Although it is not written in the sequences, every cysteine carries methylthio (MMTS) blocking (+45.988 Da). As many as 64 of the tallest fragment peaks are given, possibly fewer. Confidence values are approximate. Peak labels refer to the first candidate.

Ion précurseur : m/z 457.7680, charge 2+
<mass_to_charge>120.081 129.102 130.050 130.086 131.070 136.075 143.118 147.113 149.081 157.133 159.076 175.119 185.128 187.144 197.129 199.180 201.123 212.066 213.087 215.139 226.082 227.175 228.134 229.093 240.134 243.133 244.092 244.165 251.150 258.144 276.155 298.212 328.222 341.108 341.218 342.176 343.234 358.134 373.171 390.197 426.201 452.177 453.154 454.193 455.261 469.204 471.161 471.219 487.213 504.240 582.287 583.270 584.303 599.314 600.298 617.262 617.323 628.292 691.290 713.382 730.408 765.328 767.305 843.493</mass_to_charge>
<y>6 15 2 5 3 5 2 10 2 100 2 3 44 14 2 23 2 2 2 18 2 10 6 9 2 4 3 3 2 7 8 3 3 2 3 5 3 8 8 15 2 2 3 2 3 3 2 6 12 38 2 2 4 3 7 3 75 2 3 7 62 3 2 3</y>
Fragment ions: 157.13 is a2+ | 617.32 is y5+ | 730.41 is y6+ | 185.13 is b2+ | 504.24 is y4+ | 199.18 is internal LI-CO | 129.10 is y1-H2O+ | 390.20 is y3+ | 487.21 is y4-NH3+ | 147.11 is y1+ | 227.18 is internal LI | 229.09 is internal NN | 373.17 is y3-NH3+ | 358.13 is internal NNE | 276.16 is y2+ | 600.30 is y5-NH3+ | 258.14 is y2-H2O+ | 713.38 is y6-NH3+ | 228.13 is internal LN | 471.22 is internal LNNE | 130.09 is y1-NH3+ | 342.18 is internal LNN | 244.09 is internal NE | 341.22 is internal ILN | 298.21 is b3+ | 599.31 is y5-H2O+ | 455.26 is internal ILNN | 843.49 is y7+ | 226.08 is internal NE-H2O
Candidate sequences:
#1 ALILNNEK [secure, 99%]
Theoretical neutral mass: 913.5233 Da; Matched intensity: 81%; Bond coverage: 7 of 7; Observed mass: 913.521 Da

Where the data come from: Species sampled: Marchantia polymorpha. Digestion of the proteins employed trypsin. Peptides were fragmented with HCD and the spectra were recorded on Orbitrap Exploris 480.